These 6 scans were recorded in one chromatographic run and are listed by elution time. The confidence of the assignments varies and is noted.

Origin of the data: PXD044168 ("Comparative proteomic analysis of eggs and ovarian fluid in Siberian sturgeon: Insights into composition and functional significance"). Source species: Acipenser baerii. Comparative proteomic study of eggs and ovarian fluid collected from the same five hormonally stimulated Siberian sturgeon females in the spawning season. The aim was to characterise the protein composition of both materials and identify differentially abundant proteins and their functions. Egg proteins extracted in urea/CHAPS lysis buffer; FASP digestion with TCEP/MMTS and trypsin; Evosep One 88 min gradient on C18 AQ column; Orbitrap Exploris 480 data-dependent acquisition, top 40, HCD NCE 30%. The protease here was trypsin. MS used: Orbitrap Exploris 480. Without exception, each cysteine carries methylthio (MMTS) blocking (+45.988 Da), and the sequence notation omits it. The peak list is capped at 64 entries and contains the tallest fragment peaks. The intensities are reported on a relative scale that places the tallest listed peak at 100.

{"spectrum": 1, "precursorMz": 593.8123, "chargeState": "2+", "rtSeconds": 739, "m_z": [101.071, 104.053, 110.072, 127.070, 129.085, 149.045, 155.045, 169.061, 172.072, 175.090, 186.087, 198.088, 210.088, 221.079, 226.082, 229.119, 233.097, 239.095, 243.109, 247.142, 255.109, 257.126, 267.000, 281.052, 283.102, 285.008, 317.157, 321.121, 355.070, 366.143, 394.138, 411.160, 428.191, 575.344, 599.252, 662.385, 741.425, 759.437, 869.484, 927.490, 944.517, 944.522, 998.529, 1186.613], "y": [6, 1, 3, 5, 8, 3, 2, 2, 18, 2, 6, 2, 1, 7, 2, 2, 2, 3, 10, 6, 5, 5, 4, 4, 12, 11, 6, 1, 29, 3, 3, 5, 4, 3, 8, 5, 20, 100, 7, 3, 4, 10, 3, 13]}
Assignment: unassigned
Neutral mass: 1185.610 Da

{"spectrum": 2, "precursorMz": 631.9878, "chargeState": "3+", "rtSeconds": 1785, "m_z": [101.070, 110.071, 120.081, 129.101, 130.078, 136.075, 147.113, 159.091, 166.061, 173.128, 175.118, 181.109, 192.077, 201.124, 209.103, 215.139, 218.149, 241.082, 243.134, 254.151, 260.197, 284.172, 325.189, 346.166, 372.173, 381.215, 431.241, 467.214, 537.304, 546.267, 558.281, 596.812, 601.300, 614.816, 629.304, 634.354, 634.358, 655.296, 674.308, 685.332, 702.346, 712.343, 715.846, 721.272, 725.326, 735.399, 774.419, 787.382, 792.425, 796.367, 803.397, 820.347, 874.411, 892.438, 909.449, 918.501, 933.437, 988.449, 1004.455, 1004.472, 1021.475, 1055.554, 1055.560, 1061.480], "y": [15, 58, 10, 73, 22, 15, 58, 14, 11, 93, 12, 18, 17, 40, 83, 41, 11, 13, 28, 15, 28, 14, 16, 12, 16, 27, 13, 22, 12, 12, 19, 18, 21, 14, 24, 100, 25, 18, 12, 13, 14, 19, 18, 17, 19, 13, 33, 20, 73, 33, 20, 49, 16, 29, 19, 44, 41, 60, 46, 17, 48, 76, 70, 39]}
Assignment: KWAGDATGSNLGTPGVYAK selected as M+1
P(correct): 99%
Monoisotopic mass: 1891.9428 Da; Intensity explained: 33%; Neutral mass: 1892.942 Da (M+1 peak)
Ions assigned: 634.354 = y6, 129.101 = y1-H2O, 792.425 = y8, 988.449 = b10, 147.113 = y1, 201.124 = y2-NH3, 774.419 = y8-H2O, 381.215 = y3, 629.304 = b6, 787.382 = b8, 712.343 = b7-H2O, 874.411 = b9, 254.151 = internal-PGV, 136.075 = imm Y, 159.091 = imm W, 735.399 = y7, 537.304 = y5, 218.149 = y2

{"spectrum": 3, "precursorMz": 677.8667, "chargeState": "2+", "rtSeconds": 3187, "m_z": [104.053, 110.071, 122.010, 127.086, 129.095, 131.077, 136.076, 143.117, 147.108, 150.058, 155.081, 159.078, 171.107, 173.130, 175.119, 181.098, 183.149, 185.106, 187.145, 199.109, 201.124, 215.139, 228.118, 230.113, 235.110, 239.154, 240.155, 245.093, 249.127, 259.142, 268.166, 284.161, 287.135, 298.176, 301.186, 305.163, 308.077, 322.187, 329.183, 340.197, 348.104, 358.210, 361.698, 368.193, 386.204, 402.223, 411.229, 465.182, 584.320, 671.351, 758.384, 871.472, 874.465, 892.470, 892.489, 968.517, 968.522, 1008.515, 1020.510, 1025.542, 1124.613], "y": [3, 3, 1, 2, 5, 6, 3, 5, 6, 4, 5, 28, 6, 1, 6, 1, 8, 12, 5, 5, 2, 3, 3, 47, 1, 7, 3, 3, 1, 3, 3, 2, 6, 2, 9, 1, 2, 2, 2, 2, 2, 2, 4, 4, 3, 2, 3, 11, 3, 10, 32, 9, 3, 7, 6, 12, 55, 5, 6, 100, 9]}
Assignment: TGAVGPISSVYFR selected as M+1
P(correct): 99%
Monoisotopic mass: 1352.7089 Da; Intensity explained: 68%; Neutral mass: 1353.719 Da (M+1 peak)
Ions assigned: 1025.542 = y9, 968.522 = y8, 230.113 = b3, 758.384 = y6, 159.078 = b2, 671.351 = y5, 1124.613 = y10, 871.472 = y7, 301.186 = a4, 175.119 = y1, 155.081 = internal-GP, 1008.515 = y9-NH3, 368.193 = b5-H2O, 136.076 = imm Y, 268.166 = internal-GPI, 584.320 = y4, 386.204 = b5, 127.086 = internal-GP-CO, 358.210 = a5, 329.183 = b4, 201.124 = internal-IS, 298.176 = internal-PIS, 322.187 = y2, 173.130 = internal-IS-CO, 305.163 = y2-NH3

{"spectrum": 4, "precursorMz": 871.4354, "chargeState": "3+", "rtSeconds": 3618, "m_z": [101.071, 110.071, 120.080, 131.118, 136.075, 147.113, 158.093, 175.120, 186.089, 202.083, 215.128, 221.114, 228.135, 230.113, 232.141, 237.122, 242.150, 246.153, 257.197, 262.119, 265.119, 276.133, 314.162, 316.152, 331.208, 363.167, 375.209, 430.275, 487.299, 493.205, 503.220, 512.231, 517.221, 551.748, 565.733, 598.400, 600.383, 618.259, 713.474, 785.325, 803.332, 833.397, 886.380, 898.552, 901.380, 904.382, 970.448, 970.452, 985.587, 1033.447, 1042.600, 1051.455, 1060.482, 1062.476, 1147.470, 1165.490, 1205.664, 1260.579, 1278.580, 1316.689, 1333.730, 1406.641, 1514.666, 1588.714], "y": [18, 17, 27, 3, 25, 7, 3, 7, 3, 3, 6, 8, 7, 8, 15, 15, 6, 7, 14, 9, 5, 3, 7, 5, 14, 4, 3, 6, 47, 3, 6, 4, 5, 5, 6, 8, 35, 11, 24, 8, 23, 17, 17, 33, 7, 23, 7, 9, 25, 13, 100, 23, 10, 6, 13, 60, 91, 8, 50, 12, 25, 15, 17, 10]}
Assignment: TYTHDGQTFNLQYGSGQLLGVVGR selected as M+1
P(correct): 99%
Monoisotopic mass: 2610.2827 Da; Intensity explained: 84%; Neutral mass: 2611.284 Da (M+1 peak)
Ions assigned: 1042.600 = y11, 1205.664 = y12, 1165.490 = b10, 1278.580 = b11, 487.299 = y5, 600.383 = y6, 898.552 = y9, 120.080 = imm F, 1333.730 = y13, 136.075 = imm Y, 985.587 = y10, 713.474 = y7, 803.332 = b7, 1051.455 = b9, 904.382 = b8, 101.071 = imm Q, 886.380 = b8-H2O, 110.071 = imm H, 232.141 = y2, 1406.641 = b12, 237.122 = a2, 331.208 = y3, 1033.447 = b9-H2O, 1147.470 = b10-H2O, 1316.689 = y13-NH3, 618.259 = b5, 262.119 = internal-FN, 1260.579 = b11-H2O, 230.113 = internal-QT, 785.325 = b7-H2O, 175.120 = y1, 228.135 = internal-NL, 503.220 = b4, 242.150 = internal-LQ, 430.275 = y4, 517.221 = b9-H2O^2, 265.119 = b2, 363.167 = internal-TFN, 202.083 = internal-GSG, 158.093 = y1-NH3, 186.089 = internal-GQ

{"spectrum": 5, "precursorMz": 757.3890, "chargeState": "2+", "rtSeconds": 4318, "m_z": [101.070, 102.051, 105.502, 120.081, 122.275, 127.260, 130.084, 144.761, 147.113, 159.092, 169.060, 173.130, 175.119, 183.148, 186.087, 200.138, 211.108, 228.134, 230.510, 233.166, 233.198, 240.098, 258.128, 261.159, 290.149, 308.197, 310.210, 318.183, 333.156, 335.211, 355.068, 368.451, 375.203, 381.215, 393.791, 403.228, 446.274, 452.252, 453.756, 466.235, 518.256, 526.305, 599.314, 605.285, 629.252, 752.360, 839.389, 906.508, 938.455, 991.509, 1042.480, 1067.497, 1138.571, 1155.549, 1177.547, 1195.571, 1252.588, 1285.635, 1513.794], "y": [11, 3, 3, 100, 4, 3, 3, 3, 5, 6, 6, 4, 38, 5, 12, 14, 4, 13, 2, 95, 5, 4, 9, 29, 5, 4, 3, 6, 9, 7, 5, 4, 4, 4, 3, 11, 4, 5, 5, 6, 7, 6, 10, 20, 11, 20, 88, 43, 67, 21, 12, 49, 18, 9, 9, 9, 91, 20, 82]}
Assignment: NLFFSTEIDSAIR selected as M+1
P(correct): 98%
Monoisotopic mass: 1511.7620 Da; Intensity explained: 35%; Neutral mass: 1512.763 Da (M+1 peak)
Ions assigned: 120.081 = imm F, 839.389 = b7, 1067.497 = b9, 175.119 = y1, 991.509 = y9, 1285.635 = y11, 1138.571 = y10, 200.138 = a2, 228.134 = b2, 211.108 = b2-NH3, 375.203 = b3, 446.274 = y4

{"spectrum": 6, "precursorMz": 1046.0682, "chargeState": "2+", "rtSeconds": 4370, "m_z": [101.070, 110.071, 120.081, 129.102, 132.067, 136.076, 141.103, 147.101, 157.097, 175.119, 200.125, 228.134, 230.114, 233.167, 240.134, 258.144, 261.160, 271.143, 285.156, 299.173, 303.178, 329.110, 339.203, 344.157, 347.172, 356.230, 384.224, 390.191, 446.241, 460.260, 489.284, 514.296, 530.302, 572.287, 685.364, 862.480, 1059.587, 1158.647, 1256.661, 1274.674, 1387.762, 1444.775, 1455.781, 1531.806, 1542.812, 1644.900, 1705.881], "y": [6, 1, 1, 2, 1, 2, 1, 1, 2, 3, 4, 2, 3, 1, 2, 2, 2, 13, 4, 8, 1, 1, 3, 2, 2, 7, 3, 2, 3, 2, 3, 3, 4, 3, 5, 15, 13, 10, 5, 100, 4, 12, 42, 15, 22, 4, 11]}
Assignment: VAQFLSGIPESVPIYTVNR selected as M+1
P(correct): 99%
Monoisotopic mass: 2089.1208 Da; Intensity explained: 55%; Neutral mass: 2090.122 Da (M+1 peak)
Ions assigned: 1274.674 = y11, 862.480 = y7, 1531.806 = y14, 1444.775 = y13, 299.173 = b3, 101.070 = imm Q, 1256.661 = y11-H2O, 685.364 = b7-H2O, 1644.900 = y15, 1387.762 = y12, 446.241 = b4, 175.119 = y1, 489.284 = y4, 258.144 = internal-LSG, 460.260 = internal-AQFL, 136.076 = imm Y, 347.172 = internal-AQF, 261.160 = internal-FL, 240.134 = internal-LSG-H2O, 120.081 = imm F, 233.167 = internal-FL-CO